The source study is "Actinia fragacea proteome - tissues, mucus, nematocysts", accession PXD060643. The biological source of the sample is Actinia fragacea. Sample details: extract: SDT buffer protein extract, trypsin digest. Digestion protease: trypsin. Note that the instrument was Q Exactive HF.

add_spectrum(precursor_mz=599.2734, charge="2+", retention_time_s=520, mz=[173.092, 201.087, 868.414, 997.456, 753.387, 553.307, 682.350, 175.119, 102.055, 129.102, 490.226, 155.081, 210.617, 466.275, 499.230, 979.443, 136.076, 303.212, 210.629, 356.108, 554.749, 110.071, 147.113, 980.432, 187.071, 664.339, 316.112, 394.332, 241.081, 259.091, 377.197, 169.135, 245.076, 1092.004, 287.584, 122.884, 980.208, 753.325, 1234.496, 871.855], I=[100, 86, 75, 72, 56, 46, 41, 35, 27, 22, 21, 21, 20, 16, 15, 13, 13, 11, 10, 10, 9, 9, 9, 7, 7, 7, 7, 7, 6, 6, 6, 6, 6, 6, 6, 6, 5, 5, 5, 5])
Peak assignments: 102.06 imm E | 136.08 imm Y | 173.09 a2 | 175.12 y1 | 187.07 int. DA | 201.09 b2 | 241.08 int. EE-H2O | 245.08 int. ED | 259.09 int. EE | 303.21 y2 | 316.11 int. EDA | 377.20 y6²⁺ | 466.28 y3 | 490.23 y8-H2O²⁺ | 499.23 y8²⁺ | 553.31 y4 | 554.75 y9-H2O²⁺ | 664.34 y5-H2O | 682.35 y5 | 753.39 y6 | 868.41 y7 | 979.44 y8-H2O | 980.43 y8-NH3 | 997.46 y8
Best candidate: AEEDAESYKR
Certainty: very strong, 99%
Next best: n/a
PTMs: none | Chemical formula: C49H76N14O21 | Calculated monoisotopic mass: 1196.5309 Da | Matched intensity: 82% | Bond coverage: 8 of 9 | Source protein: Tropomyosin-2-like (LOC116287308, A0A6P8H2K8) | Residues whose order the peaks leave open: A1-E2